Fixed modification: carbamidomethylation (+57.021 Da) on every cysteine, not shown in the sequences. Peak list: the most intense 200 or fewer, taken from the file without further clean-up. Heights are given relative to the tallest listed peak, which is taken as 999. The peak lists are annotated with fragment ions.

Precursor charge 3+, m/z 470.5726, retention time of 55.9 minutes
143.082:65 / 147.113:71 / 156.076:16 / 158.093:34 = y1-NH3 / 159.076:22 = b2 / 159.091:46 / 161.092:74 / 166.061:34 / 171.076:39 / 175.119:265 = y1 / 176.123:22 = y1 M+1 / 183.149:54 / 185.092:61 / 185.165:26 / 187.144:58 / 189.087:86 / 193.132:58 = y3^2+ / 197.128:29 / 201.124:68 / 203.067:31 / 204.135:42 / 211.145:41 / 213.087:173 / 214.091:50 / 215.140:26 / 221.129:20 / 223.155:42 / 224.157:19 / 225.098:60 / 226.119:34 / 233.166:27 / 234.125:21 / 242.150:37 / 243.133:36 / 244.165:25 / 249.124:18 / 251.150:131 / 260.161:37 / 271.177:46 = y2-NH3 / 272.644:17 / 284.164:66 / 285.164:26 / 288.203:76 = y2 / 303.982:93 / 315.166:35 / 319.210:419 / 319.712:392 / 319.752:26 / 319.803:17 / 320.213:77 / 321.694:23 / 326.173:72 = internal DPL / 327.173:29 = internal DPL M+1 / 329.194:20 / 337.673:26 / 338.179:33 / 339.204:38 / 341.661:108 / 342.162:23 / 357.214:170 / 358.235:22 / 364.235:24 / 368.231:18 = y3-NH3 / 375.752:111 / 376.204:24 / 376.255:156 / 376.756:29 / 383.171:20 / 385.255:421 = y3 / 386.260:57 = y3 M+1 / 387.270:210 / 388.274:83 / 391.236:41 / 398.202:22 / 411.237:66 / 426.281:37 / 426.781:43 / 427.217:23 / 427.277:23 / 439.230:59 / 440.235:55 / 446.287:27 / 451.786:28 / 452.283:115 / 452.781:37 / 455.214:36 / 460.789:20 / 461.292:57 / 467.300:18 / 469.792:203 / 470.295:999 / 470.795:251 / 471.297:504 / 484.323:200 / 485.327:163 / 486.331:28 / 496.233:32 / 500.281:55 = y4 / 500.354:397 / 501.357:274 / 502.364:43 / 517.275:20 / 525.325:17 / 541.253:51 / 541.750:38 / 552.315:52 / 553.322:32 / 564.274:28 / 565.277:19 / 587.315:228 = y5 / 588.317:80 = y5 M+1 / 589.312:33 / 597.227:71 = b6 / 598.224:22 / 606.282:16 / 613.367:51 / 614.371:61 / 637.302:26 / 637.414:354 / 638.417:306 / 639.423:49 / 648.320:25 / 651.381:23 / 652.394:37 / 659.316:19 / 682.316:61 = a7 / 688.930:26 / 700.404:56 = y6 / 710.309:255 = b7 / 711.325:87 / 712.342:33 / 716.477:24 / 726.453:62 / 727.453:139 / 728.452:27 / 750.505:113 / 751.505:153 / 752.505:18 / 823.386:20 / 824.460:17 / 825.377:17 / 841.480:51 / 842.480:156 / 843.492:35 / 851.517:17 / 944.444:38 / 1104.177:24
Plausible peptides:
#1 ASDHEGLLSDPLR	0.99
Modifications: none; Formula: C59H96N18O22; Monoisotopic mass: 1408.6947 Da; Explained intensity: 16%; Bond coverage: 8 of 12; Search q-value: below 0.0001; Observed mass: 1408.696 Da

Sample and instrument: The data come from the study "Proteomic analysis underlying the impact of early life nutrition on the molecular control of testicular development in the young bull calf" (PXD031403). This one is from Bos taurus. The sample: material: testes parenchyma. Cleavage enzyme: trypsin. Instrument and fragmentation method: Q Exactive, HCD.